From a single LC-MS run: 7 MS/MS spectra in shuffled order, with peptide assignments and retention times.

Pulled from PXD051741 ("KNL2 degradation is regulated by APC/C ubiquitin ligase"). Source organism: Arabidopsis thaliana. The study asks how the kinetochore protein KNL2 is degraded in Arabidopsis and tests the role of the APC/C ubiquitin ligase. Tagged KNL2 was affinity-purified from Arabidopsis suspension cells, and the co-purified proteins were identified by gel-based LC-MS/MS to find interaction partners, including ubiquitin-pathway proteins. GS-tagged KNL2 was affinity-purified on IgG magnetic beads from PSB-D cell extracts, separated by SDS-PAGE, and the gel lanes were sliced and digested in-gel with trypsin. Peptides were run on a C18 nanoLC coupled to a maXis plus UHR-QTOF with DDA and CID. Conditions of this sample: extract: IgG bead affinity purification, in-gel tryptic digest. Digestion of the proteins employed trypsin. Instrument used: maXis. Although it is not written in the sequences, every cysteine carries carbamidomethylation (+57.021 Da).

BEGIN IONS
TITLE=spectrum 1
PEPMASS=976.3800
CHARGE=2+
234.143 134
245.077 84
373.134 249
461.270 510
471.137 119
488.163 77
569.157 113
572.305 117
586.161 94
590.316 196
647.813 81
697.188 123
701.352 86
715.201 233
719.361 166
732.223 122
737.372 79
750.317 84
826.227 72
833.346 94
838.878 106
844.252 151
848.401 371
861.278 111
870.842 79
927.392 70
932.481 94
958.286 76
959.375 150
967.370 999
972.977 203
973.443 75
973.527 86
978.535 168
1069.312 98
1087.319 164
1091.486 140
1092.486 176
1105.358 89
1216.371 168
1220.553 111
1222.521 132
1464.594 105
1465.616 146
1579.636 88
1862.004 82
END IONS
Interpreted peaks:
m/z 967.370: prec-H2O^2
m/z 461.270: y5
m/z 848.401: y8
m/z 373.134: b3
m/z 715.201: b6-NH3
m/z 590.316: y6
m/z 1092.486: y10 13C
m/z 1216.371: b10-NH3
m/z 719.361: y7
m/z 1087.319: b9-NH3
m/z 844.252: b7-NH3
m/z 1091.486: y10
m/z 234.143: y2
m/z 732.223: b6
m/z 471.137: b4-NH3
m/z 572.305: y6-H2O
m/z 861.278: b7
m/z 1464.594: y13
m/z 586.161: b5-NH3
m/z 1579.636: y14
m/z 701.352: y7-H2O
m/z 245.077: int DE
m/z 488.163: b4
m/z 958.286: b8-NH3
Top hit: QDEDDEENEEEEGGLSK
Assignment confidence: confident
Runners-up: none close
RT (min): 26.2

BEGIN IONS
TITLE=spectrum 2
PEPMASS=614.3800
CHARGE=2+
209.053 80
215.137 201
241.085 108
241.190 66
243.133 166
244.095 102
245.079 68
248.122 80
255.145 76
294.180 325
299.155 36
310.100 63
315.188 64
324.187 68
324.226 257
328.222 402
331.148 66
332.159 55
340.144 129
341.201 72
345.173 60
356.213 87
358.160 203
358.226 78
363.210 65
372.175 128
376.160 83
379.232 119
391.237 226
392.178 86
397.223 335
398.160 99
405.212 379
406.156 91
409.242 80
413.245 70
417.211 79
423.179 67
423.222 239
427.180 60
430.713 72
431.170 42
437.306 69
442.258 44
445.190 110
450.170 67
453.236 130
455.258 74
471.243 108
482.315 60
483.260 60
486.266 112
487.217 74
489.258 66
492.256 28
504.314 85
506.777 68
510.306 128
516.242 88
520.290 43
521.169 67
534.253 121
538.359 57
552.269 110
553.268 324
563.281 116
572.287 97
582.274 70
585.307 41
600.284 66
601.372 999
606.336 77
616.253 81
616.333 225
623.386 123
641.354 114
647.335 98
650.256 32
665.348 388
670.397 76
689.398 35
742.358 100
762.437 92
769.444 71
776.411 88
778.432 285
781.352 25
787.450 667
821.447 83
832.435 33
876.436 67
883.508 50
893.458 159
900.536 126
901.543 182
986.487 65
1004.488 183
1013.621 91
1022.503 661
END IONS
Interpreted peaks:
m/z 601.372: y5
m/z 787.450: y6
m/z 328.222: b3
m/z 397.223: int IWP
m/z 324.226: int PLI
m/z 391.237: y3
m/z 215.137: b2
m/z 510.306: int LIWP
m/z 900.536: y7
m/z 1013.621: y8
m/z 883.508: y7-NH3
m/z 442.258: y7-NH3^2
Top hit: TLLIWPLIMK
Assignment confidence: confident
Runners-up: none close
RT (min): 54.6

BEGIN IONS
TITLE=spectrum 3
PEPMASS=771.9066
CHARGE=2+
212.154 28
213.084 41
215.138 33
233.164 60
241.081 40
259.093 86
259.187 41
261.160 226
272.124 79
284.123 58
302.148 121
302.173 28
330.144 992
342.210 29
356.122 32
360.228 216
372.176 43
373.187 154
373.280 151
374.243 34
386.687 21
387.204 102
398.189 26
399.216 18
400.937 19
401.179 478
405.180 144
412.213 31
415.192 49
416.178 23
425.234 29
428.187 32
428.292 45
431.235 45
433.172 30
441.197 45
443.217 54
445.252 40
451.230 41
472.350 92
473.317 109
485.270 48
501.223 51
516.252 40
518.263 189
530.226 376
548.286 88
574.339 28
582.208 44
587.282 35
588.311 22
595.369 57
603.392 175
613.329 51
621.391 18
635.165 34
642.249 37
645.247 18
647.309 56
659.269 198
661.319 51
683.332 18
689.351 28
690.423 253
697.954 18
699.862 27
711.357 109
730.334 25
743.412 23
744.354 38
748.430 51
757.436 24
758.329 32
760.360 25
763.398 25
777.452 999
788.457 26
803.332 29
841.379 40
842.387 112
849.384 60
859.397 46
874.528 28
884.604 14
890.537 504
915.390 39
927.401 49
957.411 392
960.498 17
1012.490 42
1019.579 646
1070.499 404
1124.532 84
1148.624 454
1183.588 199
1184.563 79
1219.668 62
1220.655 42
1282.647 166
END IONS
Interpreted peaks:
m/z 1070.499: y8
m/z 957.411: y7
m/z 261.160: b2
m/z 360.228: b3
m/z 1183.588: y9
m/z 1282.647: y10
m/z 842.387: y6
m/z 711.357: y5
m/z 473.317: b4
m/z 548.286: y4
m/z 233.164: a2
m/z 763.398: prec-NH3^2
Top hit: LFVLLDMYEIMR
Assignment confidence: confident
Runners-up: none close
RT (min): 59.4

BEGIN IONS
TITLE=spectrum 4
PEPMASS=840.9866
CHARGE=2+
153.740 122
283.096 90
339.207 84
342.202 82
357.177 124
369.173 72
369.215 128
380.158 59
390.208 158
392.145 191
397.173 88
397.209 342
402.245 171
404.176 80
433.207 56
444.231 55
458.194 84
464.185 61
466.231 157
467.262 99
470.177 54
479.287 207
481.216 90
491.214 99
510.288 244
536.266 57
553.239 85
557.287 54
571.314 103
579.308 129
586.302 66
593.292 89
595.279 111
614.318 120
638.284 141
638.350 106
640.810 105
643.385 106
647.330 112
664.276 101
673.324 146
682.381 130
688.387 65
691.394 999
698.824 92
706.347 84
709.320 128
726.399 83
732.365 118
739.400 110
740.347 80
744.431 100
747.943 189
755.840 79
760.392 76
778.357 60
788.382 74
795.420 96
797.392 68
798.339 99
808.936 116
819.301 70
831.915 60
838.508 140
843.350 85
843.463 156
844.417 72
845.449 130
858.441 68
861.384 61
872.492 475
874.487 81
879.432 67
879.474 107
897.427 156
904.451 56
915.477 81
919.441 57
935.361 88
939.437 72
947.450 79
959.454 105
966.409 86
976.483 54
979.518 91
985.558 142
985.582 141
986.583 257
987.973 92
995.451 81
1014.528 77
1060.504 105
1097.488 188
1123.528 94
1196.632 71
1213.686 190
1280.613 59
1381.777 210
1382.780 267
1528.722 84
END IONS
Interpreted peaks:
m/z 691.394: y12^2
m/z 872.492: y7
m/z 397.209: int IPAD
m/z 1382.780: y12 13C
m/z 510.288: int PADLL
m/z 1381.777: y12
m/z 1213.686: y10
m/z 747.943: y13^2
m/z 402.245: y3
m/z 985.582: y8
m/z 682.381: y12-H2O^2
m/z 369.215: int SIPA
m/z 638.350: int PADLLQ
m/z 643.385: y5
m/z 744.431: y6
m/z 342.202: int DLL
Top hit: VSIPADLLQTIQNIR
Assignment confidence: confident
Runners-up: none close
RT (min): 53.7

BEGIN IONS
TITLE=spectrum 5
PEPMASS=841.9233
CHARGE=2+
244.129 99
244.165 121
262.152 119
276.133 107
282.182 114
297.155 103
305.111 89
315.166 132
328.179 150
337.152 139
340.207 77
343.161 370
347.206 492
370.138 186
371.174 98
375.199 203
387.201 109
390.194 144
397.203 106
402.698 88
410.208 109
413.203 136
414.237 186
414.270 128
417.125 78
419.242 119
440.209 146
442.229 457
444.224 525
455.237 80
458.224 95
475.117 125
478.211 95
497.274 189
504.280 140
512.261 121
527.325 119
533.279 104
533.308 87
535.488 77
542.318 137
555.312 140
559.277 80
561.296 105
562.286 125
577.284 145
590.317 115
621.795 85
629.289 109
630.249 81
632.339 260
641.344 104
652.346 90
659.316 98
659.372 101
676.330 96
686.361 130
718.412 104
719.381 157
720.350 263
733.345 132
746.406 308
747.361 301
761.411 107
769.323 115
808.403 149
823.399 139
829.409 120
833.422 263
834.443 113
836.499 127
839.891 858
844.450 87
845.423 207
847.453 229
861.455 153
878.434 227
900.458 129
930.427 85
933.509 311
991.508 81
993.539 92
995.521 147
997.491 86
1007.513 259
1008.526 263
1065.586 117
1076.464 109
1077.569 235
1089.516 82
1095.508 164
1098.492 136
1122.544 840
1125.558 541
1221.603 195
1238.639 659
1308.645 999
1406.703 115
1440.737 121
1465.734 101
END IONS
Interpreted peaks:
m/z 1308.645: y11
m/z 1122.544: y9
m/z 444.224: b5-H2O
m/z 347.206: a4
m/z 747.361: y6
m/z 833.422: prec-NH3^2
m/z 632.339: y5
m/z 1007.513: y8
m/z 375.199: b4
m/z 1221.603: y10
m/z 504.280: y4
m/z 823.399: b8
m/z 262.152: y2
m/z 276.133: b3
m/z 561.296: b6
m/z 244.129: int GVS
m/z 676.330: b7
m/z 458.224: int QELS
m/z 533.308: a6
Top hit: AFGVSVDFIDQELSR
Assignment confidence: confident
Runners-up: none close
RT (min): 51.4

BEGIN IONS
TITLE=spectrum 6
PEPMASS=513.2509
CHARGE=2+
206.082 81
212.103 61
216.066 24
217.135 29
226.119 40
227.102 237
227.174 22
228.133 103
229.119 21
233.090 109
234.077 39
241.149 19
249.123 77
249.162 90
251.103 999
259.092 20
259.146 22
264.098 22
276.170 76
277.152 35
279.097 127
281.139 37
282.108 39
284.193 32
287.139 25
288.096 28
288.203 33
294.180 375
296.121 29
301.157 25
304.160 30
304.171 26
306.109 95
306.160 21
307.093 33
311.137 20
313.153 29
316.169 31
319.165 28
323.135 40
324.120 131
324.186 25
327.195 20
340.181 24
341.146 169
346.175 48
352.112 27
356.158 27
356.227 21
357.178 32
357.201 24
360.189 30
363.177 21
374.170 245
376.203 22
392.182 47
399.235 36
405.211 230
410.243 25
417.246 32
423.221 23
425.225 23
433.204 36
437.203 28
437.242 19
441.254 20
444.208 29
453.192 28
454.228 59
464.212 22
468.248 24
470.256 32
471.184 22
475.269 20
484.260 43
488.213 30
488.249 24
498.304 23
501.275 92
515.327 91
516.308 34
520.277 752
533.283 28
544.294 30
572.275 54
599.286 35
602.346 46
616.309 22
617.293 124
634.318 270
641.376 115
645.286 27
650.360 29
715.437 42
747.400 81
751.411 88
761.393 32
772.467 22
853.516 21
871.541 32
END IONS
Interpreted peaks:
m/z 251.103: a2
m/z 520.277: y4
m/z 294.180: y2
m/z 634.318: y5
m/z 374.170: b3-H2O
m/z 227.102: int PE
m/z 405.211: y3-H2O
m/z 341.146: int NPE
m/z 279.097: b2
m/z 617.293: y5-NH3
m/z 228.133: int IN
m/z 747.400: y6
m/z 276.170: y2-H2O
m/z 212.103: int NP
m/z 454.228: int INPE
m/z 392.182: b3
m/z 323.135: int NPE-H2O
m/z 277.152: y2-NH3
m/z 488.213: b4-H2O
m/z 488.249: int YINP
m/z 423.221: y3
m/z 616.309: y5-H2O
Top hit: DYINPEFK
Assignment confidence: confident
Runners-up: none close
RT (min): 34.7

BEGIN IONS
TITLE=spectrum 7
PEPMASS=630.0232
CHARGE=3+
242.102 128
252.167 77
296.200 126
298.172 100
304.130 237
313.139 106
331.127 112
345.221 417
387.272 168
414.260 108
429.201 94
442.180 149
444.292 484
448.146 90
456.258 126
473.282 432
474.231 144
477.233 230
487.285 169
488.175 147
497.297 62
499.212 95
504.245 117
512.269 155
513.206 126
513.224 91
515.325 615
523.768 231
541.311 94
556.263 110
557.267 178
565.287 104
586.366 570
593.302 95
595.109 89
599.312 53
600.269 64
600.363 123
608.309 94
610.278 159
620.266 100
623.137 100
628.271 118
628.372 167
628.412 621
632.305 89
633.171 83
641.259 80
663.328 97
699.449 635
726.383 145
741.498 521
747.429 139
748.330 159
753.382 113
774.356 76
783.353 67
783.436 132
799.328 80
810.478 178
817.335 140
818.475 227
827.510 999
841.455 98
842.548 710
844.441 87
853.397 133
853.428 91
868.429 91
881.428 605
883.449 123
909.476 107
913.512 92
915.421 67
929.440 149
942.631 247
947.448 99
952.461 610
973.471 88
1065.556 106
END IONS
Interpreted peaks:
m/z 842.548: y8
m/z 628.412: y6
m/z 515.325: y5
m/z 741.498: y7
m/z 444.292: y4
m/z 304.130: b3
m/z 387.272: y3
m/z 929.440: b9-H2O
m/z 817.335: b8-NH3
m/z 883.449: b9-CH4SO
m/z 504.245: b5
m/z 947.448: b9
Top hit: GVM[+15.9949]ISNESIVTLIAGVIR
Assignment confidence: confident
Runners-up: none close
RT (min): 57.8